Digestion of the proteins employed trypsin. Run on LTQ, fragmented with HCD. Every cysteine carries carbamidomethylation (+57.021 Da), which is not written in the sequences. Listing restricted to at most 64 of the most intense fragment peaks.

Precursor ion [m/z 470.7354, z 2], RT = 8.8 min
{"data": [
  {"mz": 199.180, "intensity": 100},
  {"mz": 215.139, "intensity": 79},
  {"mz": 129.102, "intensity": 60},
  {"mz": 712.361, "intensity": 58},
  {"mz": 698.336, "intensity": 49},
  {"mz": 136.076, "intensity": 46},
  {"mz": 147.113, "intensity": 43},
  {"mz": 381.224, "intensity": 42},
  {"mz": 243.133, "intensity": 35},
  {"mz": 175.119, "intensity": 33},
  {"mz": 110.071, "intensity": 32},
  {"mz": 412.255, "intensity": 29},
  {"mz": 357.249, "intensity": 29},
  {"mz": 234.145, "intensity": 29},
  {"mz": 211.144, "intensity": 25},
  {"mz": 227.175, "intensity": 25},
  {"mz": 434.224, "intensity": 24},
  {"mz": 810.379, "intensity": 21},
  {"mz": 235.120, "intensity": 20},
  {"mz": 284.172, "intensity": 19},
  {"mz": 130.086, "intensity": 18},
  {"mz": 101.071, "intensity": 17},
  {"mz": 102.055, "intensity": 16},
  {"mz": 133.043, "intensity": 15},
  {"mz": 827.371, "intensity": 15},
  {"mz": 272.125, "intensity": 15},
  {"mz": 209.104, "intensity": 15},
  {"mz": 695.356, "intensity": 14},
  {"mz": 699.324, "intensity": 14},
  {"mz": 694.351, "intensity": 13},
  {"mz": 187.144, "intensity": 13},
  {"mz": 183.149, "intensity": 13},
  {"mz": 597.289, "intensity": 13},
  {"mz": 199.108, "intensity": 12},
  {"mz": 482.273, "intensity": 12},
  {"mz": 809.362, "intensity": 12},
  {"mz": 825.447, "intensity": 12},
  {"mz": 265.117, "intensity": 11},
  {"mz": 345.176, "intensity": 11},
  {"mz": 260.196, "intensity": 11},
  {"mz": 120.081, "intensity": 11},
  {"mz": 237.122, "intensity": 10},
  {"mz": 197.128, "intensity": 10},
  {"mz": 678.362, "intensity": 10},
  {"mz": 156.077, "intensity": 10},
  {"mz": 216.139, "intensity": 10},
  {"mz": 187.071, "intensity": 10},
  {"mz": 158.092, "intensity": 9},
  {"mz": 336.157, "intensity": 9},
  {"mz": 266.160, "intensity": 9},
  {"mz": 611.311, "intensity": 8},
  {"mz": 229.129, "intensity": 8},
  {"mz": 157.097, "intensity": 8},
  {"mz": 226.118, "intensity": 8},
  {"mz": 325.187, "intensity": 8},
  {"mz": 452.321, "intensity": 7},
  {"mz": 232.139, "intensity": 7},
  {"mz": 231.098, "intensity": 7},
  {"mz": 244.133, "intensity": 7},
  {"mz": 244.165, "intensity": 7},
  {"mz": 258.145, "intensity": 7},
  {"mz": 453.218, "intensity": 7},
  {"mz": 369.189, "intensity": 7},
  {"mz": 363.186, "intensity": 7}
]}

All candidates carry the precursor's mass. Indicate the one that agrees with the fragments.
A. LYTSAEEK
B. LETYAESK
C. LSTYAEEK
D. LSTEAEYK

The answer is B, LETYAESK.

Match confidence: very strong
Assignments: 102.055 immonium E | 129.102 y1-H2O | 130.086 y1-NH3 | 136.076 immonium Y | 147.113 y1 | 209.104 y4-NH3²⁺ | 215.139 a2 | 234.145 y2 | 243.133 b2 | 336.157 TYA internal | 345.176 y3-H2O | 363.186 y3 | 434.224 y4 | 597.289 y5 | 698.336 y6 | 809.362 y7-H2O | 827.371 y7
Likely also present: LLTETPHK, charge 2, m/z 469.77; its peaks: 227.175 b2 | 284.172 y2 | 381.224 y3 | 482.273 y4 | 611.311 y5 | 712.361 y6 | 825.447 y7